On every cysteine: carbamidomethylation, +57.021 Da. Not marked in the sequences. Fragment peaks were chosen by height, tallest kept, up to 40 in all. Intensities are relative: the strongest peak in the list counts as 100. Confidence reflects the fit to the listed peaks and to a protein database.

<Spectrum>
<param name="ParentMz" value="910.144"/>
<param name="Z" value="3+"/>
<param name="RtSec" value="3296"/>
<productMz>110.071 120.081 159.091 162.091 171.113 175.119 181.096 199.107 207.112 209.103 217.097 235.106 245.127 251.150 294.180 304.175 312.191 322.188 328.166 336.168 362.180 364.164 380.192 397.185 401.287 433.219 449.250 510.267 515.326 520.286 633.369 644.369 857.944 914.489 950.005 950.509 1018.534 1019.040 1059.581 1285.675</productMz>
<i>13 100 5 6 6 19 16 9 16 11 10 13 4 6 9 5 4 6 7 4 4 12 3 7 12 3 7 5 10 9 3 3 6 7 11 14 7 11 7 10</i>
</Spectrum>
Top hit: FSFPTIHAIWSRPESTQVQ[+0.9840]NILR
Reliability: 0.80
Other candidates: FSFPTIHAIWSRPESTQVQN[+0.9840]ILR, 0.15
The site of the modification is ambiguous.
Neutral mass: 2727.410 Da
Ion assignments for the first candidate: {"y1": 175.119, "y3": 401.287, "y4": 515.326, "y5": 644.369, "y9": 1059.581, "y11": 1285.675, "y14^2+": 857.944, "y15^2+": 914.489, "y16^2+": 950.005, "y17^2+": 1018.534, "b2": 235.106, "b2-H2O": 217.097, "b3-H2O": 364.164, "a2": 207.112, "internal-PT-CO": 171.113, "internal-PT-H2O": 181.096, "internal-PT": 199.107, "internal-HA": 209.103, "internal-FP": 245.127, "internal-IH": 251.150, "internal-PTI-H2O": 294.180, "internal-PTI": 312.191, "internal-IHA": 322.188, "internal-PTIH": 449.250, "internal-PTIHA": 520.286, "internal-PTIHAI": 633.369, "imm(H)": 110.071, "imm(F)": 120.081, "imm(W)": 159.091, "y16^2+ M+1": 950.509, "y17^2+ M+1": 1019.040}

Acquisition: Material from Homo sapiens was analysed. The proteins had been digested by trypsin. The experiment used HCD for fragmentation.